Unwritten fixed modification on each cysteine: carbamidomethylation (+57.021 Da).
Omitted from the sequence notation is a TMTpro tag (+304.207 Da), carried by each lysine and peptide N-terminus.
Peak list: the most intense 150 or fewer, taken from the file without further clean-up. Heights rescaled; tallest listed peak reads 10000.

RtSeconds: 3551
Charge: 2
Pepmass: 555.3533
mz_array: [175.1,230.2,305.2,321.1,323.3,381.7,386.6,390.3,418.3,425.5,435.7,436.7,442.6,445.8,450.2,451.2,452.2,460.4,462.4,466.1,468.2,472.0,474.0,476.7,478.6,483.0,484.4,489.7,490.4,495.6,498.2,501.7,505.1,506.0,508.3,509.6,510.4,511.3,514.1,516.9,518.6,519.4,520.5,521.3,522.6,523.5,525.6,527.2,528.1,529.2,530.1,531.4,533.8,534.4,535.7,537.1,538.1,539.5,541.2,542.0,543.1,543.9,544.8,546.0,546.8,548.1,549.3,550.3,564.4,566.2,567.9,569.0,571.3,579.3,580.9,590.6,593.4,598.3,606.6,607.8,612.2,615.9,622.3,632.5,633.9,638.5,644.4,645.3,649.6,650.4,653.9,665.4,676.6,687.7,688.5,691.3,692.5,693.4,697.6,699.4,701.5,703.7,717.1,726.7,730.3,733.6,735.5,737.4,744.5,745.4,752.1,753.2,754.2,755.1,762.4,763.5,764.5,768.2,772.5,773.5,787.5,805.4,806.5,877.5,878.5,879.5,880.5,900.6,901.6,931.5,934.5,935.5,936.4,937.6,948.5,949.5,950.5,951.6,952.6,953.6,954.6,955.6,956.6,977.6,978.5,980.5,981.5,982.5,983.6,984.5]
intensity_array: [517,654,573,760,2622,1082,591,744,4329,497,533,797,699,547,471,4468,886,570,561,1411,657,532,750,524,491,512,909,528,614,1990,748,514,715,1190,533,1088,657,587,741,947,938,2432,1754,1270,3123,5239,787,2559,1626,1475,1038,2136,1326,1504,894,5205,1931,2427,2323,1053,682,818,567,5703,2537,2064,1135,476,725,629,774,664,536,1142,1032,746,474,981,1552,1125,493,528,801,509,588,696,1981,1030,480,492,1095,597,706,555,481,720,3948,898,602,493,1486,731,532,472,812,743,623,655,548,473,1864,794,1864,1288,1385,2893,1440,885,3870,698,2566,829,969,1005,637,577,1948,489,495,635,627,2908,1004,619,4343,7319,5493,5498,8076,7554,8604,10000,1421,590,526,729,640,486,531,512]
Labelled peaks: 175.1 y1 +R, 466.1 y4 +GAY, 579.3 y5 +I, 692.5 y6 +L, 418.3 b1 +L, 531.4 b2 +L, 644.4 b3 +I, 701.5 b4 +G, 772.5 b5 +A, 935.5 b6 +Y, 390.3 a1, 546.0 parent-H2O++, 645.3 b3 isotope, 693.4 y6 isotope, 773.5 b5 isotope, 936.4 b6 isotope
Shortlist:
- LLIGAYR 0.45
- ILLGAYR 0.45
Precursor neutral mass: 1108.692 Da

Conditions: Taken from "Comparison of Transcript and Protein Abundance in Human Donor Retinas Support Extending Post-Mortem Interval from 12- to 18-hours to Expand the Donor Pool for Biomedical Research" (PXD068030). Biological source: Homo sapiens. Sample conditions: material: retina (macular punch inferior to fovea); mixed in multiplex: post-mortem interval 12 h and 18 h, 7 donors; fraction: high pH fraction 33% acetonitrile. Peptides were generated by digestion with trypsin. Peptides were fragmented with CID and the spectra were recorded on Orbitrap Eclipse. Fragments were measured at unit resolution, so match them within 0.5 m/z.